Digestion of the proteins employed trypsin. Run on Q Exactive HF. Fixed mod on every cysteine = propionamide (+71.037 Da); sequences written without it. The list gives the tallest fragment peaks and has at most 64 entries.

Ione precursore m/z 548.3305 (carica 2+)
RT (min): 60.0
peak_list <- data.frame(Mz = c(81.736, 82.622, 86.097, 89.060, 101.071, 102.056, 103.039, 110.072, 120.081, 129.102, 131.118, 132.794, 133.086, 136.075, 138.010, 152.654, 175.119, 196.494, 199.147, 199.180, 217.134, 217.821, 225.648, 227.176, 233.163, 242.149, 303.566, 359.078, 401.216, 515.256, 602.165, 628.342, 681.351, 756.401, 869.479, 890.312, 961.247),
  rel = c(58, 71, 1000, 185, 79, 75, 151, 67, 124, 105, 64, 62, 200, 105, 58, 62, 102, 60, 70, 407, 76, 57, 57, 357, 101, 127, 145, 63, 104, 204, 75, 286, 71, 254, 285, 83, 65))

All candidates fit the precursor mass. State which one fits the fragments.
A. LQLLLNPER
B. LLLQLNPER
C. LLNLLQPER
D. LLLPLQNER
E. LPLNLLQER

LLLQLNPER, option B.

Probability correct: 99%
Peaks accounted for: 86.10 (imm. L/I) | 101.07 (imm. Q) | 102.06 (imm. E) | 175.12 (y1) | 199.18 (a2) | 227.18 (b2) | 242.15 (int. LQ) | 401.22 (y3) | 515.26 (y4) | 628.34 (y5) | 756.40 (y6) | 869.48 (y7)